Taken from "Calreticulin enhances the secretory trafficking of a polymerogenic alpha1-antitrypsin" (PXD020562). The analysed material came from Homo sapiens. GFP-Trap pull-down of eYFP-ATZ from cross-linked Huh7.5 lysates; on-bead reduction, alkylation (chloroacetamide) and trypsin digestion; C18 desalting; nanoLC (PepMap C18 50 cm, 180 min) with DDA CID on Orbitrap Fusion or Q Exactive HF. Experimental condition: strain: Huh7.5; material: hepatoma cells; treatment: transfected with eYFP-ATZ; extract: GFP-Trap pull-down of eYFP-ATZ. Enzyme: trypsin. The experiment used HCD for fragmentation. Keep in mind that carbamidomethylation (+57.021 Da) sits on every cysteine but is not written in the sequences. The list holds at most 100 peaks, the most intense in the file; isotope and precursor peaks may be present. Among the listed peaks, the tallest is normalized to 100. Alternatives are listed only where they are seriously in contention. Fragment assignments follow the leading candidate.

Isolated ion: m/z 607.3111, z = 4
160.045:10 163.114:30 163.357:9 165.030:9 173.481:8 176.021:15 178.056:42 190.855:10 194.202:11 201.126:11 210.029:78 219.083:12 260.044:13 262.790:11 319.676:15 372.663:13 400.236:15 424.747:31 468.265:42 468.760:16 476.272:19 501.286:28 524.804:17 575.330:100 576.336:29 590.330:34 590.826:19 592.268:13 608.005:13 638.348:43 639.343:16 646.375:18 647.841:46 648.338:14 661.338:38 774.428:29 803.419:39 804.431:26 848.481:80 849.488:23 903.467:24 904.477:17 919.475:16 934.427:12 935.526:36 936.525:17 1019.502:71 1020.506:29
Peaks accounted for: 400.236 = y3 | 501.286 = y4 | 638.348 = y5 | 319.676 = y5(2+) | 848.481 = y7 | 424.747 = y7(2+) | 935.526 = y8 | 468.265 = y8(2+) | 524.804 = y9(2+) | 590.330 = y10(2+) | 647.841 = y11(2+) | 575.330 = b5 | 803.419 = b7 | 1019.502 = b9 | 201.126 = internal LS | 576.336 = b5 13C | 590.826 = y10(2+) 13C | 648.338 = y11(2+) 13C | 849.488 = y7 13C | 936.525 = y8 13C | 1020.506 = b9 13C
Ranked matches: {"KGLEFPMTDLDMLSPIHTPQR": "99%"}
Modifications: none
Chemical formula: C107H172N28O32S2
Mass error: +0.8 ppm
Intensity explained: 58%
Taxon: Homo sapiens
Observed mass: 2425.215 Da
Stretches of unproven order: K1-F5, P6-M7, T8-D9, P15-I16, P19-R21